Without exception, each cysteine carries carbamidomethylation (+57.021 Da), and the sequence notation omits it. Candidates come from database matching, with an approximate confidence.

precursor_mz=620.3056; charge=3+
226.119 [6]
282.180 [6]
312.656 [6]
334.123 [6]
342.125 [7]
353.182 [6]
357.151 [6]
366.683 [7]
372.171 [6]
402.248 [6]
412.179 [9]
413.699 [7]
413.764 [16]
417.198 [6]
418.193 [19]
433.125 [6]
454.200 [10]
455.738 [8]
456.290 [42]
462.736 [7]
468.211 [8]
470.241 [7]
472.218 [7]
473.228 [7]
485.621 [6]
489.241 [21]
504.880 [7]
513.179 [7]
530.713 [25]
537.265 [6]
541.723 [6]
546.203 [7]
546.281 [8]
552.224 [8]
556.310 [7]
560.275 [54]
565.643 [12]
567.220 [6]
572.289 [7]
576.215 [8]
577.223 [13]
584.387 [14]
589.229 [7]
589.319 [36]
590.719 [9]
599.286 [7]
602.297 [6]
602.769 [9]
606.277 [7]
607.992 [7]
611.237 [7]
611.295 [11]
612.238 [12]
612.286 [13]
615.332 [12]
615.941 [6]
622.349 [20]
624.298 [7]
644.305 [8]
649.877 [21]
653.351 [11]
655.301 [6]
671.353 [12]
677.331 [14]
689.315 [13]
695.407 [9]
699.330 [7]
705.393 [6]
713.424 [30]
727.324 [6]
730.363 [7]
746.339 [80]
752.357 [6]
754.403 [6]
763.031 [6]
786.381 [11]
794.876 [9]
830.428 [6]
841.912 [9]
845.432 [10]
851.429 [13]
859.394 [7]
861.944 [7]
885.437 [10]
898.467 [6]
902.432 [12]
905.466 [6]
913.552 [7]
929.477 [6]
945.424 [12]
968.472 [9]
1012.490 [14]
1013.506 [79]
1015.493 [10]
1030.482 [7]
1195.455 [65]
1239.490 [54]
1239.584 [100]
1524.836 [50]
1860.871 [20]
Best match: SALSFHSVQGVGEAANER
Confidence: probable
Modifications: none; Formula: C78H123N25O28; Theoretical neutral mass: 1857.8969 Da; Precursor error: -1.1 ppm; Share of listed intensity explained: 17%; From protein: Chaperone protein dnaK (CCNA_01543, A0A0H3C6X4); Taxon: Caulobacter vibrioides; Precursor neutral mass: 1857.895 Da; Order not fixed by the main ion series: S1-F5, H6-S7, G10-V11, A15-R18
What each peak is: 470.241 b9-H2O^2, 472.218 y4-NH3, 489.241 y4, 560.275 y5, 677.331 y13^2, 689.315 y6, 730.363 b7, 746.339 y7, 841.912 y16-H2O^2, 902.432 y9, 1012.490 y10-H2O, 1030.482 y10

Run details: The sample originates from Caulobacter vibrioides NA1000. The sample: strain: NA1000; material: whole cells. The peptides result from digestion with trypsin. The data come from timsTOF Pro.